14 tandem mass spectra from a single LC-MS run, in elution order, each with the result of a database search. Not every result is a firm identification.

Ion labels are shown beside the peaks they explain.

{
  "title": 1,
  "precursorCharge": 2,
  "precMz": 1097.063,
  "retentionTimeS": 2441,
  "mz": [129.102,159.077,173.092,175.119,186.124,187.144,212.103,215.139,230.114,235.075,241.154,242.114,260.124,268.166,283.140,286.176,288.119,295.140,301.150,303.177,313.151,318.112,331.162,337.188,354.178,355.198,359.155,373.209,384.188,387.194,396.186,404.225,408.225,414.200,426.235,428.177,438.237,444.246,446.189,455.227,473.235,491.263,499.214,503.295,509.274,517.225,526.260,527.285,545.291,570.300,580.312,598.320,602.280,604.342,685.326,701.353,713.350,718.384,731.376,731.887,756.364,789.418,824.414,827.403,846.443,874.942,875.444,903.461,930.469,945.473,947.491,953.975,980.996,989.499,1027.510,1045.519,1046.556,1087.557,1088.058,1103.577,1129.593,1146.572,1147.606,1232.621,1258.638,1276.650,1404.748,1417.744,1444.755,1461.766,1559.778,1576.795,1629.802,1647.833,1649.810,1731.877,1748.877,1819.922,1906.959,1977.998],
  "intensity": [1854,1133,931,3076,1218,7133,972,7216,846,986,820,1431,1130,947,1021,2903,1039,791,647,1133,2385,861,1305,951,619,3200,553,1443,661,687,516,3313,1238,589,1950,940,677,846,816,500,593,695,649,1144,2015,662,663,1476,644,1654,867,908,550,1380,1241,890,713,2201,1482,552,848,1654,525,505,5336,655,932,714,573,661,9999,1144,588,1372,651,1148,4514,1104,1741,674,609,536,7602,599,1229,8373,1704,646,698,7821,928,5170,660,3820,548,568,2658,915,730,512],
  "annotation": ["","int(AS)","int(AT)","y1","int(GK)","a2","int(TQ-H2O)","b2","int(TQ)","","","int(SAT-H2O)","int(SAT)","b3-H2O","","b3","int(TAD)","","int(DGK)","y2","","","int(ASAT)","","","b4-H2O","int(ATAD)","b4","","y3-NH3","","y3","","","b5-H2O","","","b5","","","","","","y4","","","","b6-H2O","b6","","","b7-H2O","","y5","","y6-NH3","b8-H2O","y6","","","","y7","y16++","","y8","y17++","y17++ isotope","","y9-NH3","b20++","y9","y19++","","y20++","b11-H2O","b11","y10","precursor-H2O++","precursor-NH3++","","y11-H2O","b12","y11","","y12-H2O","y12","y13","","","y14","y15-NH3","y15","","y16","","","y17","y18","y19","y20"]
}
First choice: TLASATADGKETVTGANTVTQR via the M+1 peak
ID confidence: 0.99
Could also be: none in contention

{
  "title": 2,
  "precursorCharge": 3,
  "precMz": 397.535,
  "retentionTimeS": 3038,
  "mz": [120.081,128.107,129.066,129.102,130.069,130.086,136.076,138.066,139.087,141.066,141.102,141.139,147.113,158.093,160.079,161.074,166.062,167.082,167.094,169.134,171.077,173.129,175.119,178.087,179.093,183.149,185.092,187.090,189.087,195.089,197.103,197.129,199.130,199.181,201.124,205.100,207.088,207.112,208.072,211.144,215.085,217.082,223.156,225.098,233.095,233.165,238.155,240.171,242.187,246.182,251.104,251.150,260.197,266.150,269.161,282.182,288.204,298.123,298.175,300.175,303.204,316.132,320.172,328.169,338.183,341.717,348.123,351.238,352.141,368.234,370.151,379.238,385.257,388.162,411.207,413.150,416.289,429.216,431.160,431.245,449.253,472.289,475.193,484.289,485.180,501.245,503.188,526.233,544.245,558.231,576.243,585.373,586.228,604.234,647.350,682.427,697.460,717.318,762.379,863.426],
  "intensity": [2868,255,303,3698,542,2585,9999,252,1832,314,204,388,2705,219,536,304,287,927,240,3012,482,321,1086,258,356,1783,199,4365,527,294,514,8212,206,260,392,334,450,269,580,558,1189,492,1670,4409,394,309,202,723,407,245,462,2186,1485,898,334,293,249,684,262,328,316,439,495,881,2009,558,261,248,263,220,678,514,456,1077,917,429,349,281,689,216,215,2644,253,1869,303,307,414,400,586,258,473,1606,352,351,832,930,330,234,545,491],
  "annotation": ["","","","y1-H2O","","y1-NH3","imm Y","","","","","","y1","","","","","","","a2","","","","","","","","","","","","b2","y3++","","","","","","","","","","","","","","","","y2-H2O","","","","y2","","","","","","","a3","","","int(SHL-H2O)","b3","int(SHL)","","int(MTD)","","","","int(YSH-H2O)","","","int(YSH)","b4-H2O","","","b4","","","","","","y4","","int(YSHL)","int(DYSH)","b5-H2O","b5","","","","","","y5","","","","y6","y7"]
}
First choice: [Delta:H(2)C(2)]-LGMTDYSHLK
ID confidence: 0.85
Could also be: none in contention

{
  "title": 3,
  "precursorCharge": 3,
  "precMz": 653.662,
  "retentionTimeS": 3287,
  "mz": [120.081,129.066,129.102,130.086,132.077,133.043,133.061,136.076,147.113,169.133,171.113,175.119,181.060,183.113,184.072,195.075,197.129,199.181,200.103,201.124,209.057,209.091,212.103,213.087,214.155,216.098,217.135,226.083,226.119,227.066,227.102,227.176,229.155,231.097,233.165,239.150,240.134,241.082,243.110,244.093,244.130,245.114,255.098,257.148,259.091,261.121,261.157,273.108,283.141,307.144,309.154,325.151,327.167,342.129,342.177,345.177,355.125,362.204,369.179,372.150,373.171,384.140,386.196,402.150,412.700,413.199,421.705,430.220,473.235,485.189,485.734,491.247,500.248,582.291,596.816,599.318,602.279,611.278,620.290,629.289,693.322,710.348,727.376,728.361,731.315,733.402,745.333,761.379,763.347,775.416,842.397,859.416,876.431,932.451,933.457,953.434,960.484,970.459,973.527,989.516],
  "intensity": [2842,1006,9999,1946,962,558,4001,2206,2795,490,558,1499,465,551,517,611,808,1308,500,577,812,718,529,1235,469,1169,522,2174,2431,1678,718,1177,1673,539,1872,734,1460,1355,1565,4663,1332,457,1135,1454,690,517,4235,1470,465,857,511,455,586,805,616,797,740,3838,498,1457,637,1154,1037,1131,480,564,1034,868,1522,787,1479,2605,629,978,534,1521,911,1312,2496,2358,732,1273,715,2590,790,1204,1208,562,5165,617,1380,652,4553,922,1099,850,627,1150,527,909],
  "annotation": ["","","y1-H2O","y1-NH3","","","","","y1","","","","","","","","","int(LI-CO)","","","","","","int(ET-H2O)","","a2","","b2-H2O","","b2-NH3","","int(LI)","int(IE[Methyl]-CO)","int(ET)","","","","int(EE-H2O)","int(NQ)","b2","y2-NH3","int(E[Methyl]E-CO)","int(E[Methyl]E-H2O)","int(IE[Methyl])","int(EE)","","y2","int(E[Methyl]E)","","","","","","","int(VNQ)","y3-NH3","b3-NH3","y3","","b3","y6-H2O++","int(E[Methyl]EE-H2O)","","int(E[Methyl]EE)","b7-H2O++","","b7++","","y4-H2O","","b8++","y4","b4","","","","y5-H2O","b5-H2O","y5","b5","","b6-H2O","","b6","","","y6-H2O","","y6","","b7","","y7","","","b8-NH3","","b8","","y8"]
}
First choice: DQQKEVNQLIE[Methyl]EETNK
ID confidence: 0.90
Could also be: none in contention

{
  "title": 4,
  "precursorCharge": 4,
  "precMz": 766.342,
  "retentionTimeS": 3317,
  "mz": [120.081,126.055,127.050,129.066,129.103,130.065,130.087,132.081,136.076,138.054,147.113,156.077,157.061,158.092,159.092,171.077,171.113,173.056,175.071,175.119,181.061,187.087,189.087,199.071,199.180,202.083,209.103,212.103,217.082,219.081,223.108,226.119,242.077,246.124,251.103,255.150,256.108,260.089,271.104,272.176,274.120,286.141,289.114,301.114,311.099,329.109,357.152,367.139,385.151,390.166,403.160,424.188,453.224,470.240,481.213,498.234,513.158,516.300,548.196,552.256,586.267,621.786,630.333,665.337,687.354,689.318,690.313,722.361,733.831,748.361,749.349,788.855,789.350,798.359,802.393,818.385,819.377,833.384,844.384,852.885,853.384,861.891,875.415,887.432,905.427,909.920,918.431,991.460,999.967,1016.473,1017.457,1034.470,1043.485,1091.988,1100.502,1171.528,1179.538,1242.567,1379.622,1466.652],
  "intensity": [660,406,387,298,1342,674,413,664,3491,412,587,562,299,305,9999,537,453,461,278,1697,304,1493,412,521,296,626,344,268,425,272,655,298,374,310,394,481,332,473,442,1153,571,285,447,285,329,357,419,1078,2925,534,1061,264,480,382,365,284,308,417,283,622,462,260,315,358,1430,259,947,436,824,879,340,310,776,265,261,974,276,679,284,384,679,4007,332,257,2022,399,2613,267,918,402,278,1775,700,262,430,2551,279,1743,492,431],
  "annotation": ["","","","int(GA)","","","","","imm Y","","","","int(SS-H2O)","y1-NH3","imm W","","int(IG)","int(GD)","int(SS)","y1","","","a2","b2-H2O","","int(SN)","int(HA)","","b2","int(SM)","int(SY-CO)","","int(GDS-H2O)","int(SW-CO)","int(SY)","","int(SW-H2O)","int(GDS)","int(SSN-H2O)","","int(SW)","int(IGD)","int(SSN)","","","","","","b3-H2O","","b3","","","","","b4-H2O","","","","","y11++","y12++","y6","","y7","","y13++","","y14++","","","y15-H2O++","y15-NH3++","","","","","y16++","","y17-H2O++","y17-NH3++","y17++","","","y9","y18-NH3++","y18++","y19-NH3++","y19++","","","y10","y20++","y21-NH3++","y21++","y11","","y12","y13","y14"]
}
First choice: ESWIGDSSNSYLGAQSHAHESMGNGGNLR via the M+1 peak
ID confidence: 0.98
Could also be: none in contention

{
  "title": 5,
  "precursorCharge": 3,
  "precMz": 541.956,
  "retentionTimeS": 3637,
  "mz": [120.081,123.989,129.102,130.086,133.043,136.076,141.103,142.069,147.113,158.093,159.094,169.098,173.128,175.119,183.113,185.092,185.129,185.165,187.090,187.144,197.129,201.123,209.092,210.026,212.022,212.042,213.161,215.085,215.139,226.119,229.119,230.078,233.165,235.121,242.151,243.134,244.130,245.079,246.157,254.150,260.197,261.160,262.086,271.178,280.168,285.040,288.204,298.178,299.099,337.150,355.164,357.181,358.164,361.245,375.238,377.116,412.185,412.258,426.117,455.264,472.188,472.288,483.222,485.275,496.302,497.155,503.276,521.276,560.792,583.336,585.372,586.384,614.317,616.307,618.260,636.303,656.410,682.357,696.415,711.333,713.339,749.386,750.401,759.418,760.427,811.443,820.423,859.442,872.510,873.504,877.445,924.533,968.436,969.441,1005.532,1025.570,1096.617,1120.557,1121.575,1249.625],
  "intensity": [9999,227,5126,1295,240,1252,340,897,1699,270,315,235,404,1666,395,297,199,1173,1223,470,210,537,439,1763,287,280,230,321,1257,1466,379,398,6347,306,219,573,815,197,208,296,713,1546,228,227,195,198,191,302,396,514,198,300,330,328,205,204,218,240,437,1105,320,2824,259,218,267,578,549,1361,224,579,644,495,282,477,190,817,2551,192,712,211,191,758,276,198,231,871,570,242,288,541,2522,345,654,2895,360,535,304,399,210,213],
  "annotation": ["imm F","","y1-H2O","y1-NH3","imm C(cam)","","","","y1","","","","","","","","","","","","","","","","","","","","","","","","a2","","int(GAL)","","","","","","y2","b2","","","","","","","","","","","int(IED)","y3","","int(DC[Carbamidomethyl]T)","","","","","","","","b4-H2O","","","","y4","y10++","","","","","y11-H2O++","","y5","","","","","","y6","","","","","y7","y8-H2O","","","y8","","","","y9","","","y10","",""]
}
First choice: LFIEDKGALDC[Carbamidomethyl]TIK via the M+1 peak
ID confidence: 0.99
Could also be: none in contention

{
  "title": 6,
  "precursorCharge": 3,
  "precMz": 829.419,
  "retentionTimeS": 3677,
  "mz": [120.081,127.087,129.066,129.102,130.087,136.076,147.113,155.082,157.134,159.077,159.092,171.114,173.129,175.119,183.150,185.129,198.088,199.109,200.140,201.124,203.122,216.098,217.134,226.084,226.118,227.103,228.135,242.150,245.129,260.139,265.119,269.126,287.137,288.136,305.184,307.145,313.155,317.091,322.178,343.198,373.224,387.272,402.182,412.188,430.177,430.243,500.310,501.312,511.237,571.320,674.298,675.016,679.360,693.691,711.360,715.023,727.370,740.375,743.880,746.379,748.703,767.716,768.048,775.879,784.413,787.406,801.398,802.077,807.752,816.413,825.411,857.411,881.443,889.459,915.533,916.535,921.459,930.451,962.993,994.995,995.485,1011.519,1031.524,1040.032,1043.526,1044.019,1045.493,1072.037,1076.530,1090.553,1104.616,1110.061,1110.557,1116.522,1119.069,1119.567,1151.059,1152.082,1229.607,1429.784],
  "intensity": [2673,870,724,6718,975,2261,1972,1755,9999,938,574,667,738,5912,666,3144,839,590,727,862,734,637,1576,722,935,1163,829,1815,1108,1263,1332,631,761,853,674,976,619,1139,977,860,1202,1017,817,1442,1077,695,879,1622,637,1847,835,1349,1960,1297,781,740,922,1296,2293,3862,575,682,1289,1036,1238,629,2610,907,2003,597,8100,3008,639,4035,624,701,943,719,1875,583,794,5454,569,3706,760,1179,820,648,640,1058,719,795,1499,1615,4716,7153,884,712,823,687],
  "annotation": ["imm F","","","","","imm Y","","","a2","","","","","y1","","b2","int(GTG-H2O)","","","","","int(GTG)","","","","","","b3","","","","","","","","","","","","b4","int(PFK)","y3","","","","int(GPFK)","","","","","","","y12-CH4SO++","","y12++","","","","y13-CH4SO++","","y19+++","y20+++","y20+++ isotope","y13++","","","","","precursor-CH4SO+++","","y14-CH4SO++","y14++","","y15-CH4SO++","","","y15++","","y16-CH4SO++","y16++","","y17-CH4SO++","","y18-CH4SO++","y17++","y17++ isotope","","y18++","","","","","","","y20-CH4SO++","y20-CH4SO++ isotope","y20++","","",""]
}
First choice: AIGTGPFKYESEISGERM[Oxidation]ELVR via the M+1 peak
ID confidence: 0.99
Could also be: none in contention

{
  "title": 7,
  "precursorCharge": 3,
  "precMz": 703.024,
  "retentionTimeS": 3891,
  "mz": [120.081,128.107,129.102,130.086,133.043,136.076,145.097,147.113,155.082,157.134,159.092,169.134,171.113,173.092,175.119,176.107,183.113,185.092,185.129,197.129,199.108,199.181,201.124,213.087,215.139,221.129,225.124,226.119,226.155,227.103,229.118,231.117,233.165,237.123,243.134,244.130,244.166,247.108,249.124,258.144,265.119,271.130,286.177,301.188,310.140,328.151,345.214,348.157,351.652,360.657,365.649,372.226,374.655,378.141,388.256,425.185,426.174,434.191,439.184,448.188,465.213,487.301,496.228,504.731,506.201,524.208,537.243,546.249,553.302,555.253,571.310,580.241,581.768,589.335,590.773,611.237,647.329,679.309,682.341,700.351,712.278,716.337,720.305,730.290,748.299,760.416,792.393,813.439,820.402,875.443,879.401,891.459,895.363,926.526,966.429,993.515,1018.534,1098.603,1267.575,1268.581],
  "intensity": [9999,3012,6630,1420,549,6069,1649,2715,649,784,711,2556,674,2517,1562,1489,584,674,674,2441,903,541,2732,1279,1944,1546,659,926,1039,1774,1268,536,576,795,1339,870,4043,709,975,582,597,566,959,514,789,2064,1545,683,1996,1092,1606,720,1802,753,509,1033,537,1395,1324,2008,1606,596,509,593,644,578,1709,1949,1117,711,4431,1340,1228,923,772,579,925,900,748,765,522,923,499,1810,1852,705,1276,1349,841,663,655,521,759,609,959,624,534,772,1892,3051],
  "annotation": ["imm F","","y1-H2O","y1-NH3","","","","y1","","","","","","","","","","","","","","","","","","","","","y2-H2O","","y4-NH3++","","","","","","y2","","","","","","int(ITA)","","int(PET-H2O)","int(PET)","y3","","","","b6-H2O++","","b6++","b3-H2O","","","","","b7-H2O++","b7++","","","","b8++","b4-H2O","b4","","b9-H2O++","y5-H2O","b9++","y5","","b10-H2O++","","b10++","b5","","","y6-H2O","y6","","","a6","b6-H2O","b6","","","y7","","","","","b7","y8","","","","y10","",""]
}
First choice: EEHQSHFITAILEPETPK via the M+1 peak
ID confidence: 0.99
Could also be: none in contention

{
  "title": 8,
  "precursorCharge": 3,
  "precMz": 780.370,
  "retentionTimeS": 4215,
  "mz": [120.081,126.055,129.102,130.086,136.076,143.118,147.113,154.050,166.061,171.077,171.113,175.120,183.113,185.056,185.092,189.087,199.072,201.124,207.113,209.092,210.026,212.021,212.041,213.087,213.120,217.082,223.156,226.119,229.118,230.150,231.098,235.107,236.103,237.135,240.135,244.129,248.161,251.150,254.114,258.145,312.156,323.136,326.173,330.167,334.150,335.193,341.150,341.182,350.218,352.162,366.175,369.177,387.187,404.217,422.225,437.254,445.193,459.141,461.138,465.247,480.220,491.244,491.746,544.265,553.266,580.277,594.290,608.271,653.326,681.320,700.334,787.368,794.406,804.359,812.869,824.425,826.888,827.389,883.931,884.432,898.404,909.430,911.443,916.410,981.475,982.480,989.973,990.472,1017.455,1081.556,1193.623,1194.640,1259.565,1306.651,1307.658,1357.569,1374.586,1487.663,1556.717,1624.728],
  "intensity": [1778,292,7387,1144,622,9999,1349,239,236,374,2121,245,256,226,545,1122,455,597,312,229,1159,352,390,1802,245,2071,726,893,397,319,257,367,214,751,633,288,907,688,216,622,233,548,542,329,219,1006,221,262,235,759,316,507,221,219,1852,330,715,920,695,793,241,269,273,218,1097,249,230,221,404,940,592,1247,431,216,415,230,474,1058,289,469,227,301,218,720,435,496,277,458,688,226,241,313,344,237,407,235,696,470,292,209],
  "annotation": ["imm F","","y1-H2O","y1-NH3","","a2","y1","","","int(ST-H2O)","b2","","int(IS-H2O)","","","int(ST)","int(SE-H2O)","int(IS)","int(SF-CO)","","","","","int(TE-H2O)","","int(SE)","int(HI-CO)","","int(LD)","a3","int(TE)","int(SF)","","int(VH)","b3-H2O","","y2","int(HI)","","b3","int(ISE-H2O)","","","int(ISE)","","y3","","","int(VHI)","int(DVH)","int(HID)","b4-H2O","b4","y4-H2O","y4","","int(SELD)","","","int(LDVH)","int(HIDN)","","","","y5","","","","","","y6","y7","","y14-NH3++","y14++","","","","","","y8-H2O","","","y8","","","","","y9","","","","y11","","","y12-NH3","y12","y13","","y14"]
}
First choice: GISELDVHIDNQTESFMSSTK via the M+1 peak
ID confidence: 0.99
Could also be: none in contention

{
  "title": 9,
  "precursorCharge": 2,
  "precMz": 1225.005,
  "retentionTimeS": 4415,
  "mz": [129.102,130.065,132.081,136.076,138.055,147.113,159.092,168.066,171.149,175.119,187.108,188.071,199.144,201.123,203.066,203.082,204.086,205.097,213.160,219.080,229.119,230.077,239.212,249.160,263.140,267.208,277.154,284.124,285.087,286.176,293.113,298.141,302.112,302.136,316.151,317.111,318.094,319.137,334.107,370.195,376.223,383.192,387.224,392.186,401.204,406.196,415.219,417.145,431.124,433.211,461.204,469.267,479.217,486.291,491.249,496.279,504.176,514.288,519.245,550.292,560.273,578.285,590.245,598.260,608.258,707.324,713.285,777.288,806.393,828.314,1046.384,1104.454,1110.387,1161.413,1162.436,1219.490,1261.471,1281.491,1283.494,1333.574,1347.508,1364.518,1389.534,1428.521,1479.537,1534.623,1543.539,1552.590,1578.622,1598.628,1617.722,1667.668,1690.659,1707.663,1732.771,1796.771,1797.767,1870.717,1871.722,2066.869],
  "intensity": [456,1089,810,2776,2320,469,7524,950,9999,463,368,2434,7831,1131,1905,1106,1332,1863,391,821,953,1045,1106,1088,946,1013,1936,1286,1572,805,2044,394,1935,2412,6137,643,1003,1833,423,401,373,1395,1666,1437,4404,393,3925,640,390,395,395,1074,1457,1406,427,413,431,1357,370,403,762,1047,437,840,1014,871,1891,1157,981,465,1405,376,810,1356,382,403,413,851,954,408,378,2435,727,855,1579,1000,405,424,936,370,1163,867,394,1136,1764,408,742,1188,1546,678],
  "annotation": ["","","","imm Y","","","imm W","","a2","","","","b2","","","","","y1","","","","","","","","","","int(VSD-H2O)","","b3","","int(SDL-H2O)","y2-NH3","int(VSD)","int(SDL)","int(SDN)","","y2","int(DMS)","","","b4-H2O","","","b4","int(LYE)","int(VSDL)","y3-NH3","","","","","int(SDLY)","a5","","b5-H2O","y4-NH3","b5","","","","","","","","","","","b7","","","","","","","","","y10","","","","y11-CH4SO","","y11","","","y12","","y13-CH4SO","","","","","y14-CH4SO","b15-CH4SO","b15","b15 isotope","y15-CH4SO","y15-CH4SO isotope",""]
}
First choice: VVSDLYEVDM[Oxidation]RDQDDMSDNW via the M+1 peak
ID confidence: 0.99
Could also be: none in contention

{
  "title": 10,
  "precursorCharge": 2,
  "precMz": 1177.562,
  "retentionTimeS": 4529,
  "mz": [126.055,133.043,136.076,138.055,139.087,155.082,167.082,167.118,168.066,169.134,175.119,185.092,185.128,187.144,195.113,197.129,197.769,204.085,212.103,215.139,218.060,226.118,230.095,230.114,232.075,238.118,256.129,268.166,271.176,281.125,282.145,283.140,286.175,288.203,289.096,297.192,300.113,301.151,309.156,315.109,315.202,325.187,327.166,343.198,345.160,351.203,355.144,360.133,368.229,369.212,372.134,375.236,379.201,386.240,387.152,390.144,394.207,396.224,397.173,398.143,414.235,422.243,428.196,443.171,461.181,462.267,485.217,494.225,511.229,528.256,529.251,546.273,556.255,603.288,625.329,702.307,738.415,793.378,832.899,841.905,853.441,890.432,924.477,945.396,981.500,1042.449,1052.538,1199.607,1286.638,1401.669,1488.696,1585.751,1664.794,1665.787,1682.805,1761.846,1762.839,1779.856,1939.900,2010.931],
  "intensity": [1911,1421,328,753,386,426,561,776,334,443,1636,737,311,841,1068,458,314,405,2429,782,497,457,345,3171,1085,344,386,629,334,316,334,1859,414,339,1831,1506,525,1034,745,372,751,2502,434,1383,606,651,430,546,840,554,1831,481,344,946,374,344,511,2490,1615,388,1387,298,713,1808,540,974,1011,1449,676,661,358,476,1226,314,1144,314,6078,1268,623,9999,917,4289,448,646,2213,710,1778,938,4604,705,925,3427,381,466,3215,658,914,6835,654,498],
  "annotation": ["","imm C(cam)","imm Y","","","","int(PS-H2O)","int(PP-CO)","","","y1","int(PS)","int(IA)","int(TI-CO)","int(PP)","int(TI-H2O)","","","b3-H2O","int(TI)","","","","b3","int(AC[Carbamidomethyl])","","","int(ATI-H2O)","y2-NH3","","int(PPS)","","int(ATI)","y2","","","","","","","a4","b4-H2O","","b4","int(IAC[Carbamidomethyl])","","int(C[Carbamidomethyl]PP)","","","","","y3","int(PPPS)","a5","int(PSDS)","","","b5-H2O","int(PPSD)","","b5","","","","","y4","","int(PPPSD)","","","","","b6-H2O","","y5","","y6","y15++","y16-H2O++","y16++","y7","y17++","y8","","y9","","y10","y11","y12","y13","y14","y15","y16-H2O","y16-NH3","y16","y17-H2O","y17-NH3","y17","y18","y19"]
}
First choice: GATIAC[Carbamidomethyl]PPPSDSFAGADIYSSLR via the M+1 peak
ID confidence: 0.99
Could also be: none in contention

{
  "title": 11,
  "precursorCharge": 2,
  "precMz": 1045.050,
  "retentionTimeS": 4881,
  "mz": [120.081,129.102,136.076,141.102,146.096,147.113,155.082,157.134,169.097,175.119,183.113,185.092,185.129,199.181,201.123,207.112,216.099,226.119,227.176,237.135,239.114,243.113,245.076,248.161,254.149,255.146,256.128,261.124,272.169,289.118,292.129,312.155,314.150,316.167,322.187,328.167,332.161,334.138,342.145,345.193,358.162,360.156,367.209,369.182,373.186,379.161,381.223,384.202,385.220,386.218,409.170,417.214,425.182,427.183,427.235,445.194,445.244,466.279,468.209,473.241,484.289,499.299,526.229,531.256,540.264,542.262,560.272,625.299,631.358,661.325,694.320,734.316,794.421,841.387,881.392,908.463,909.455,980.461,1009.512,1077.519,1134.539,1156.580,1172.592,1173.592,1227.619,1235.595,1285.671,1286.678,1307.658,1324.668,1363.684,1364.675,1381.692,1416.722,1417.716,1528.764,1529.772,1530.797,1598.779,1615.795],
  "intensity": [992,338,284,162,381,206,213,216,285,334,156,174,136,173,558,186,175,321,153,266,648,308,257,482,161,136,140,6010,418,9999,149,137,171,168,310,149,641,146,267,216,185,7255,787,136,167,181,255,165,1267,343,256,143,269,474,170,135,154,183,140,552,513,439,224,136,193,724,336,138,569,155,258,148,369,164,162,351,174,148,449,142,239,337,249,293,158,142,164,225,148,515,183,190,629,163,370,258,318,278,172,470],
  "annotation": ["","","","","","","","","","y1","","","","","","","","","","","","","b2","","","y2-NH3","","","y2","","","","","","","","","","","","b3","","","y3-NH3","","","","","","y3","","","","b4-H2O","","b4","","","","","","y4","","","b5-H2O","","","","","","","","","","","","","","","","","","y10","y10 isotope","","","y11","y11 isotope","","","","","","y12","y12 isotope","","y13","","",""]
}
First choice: EDISIIMLTENLTDLNPR via the M+2 peak
ID confidence: 0.80
Could also be: none in contention

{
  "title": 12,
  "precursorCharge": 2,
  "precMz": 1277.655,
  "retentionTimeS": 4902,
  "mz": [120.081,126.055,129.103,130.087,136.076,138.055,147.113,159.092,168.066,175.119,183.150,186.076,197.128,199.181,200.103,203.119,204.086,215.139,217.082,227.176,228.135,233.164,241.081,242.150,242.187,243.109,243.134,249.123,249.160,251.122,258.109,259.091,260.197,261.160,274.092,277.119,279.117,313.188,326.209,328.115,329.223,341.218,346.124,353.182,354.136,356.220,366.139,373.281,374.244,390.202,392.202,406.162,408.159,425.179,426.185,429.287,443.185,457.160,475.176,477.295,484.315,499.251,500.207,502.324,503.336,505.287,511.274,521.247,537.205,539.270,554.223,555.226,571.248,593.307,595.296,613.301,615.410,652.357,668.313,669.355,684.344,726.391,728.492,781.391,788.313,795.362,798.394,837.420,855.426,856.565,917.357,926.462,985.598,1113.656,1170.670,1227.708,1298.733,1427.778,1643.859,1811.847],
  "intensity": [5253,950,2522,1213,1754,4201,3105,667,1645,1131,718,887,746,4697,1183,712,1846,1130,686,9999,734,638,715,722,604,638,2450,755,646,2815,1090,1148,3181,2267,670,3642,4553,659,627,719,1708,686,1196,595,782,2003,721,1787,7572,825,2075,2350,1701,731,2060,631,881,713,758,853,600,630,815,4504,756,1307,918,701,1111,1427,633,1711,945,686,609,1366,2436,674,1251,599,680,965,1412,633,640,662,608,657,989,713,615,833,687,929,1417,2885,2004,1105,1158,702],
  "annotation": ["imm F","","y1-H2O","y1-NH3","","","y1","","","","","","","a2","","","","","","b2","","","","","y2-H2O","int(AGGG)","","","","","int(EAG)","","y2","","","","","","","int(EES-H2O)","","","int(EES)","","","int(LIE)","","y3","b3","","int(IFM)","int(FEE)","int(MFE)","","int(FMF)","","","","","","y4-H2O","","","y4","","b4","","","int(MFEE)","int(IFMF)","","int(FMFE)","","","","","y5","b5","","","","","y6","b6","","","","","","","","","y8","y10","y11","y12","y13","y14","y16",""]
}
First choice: IIFMFEESEEAGGGAEQLIEILK via the M+1 peak
ID confidence: 0.90
Could also be: none in contention

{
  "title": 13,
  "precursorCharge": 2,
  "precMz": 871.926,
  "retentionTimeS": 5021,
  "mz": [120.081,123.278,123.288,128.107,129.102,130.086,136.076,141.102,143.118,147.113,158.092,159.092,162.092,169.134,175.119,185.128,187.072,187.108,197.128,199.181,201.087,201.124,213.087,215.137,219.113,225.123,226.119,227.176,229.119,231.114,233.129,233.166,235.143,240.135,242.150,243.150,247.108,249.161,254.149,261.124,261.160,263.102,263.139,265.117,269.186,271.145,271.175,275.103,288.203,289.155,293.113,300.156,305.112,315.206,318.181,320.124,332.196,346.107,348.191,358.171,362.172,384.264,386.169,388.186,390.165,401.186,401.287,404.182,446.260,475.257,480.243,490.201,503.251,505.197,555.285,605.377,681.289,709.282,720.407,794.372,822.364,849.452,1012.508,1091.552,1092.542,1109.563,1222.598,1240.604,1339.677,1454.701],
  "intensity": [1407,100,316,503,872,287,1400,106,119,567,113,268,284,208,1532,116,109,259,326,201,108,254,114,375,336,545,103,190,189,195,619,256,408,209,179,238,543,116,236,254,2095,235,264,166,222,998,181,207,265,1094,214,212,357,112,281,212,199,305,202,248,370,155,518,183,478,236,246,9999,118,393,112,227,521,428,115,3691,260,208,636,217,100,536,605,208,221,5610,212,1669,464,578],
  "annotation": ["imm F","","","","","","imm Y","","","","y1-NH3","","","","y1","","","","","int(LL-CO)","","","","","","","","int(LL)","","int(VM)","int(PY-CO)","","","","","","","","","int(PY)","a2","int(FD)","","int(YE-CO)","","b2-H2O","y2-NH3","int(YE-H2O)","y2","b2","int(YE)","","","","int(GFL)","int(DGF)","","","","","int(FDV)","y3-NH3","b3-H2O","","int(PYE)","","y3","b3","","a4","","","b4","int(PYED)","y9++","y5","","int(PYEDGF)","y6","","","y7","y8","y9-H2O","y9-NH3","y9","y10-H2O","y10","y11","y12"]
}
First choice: [Acetyl]-VFDVMPYEDGFLLR
ID confidence: 0.85
Could also be: none in contention

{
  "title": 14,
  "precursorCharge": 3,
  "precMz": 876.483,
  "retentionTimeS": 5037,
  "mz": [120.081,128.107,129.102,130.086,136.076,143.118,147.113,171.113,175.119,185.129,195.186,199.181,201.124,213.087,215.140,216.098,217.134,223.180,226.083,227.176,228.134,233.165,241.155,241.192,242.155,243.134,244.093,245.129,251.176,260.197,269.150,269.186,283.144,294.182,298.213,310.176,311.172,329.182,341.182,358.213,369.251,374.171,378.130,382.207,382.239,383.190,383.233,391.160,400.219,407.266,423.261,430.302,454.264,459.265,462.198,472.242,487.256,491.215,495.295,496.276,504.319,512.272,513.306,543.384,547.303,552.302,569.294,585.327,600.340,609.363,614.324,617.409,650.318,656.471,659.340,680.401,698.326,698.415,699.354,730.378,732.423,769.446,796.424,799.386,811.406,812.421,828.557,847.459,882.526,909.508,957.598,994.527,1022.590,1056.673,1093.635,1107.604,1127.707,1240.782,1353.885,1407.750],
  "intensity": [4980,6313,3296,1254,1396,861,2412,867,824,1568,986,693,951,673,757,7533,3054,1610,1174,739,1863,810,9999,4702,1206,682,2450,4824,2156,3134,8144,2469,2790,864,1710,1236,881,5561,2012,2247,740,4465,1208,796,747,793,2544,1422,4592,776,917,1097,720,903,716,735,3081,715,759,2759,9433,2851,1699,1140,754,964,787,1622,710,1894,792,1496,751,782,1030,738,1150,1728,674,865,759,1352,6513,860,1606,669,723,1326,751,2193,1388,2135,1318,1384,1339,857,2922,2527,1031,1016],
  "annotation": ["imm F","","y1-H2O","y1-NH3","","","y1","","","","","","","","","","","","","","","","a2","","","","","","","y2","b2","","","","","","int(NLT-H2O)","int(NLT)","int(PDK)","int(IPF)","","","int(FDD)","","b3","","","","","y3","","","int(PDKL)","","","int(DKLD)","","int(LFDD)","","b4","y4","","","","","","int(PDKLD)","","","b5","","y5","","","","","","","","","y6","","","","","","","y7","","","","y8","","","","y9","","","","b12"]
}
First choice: [Delta:H(2)C(2)]-ELLNLTPDKLDELLFDDIPFLK
ID confidence: 0.90
Could also be: none in contention

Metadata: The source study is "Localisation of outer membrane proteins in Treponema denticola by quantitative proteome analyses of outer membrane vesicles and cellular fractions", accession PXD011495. Material from Treponema denticola ATCC 35405 was analysed. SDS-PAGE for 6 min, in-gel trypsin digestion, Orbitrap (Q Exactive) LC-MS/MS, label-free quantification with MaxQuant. Recorded for this sample: strain: ATCC 35405. Proteins were digested with trypsin. Acquired on Q Exactive with HCD.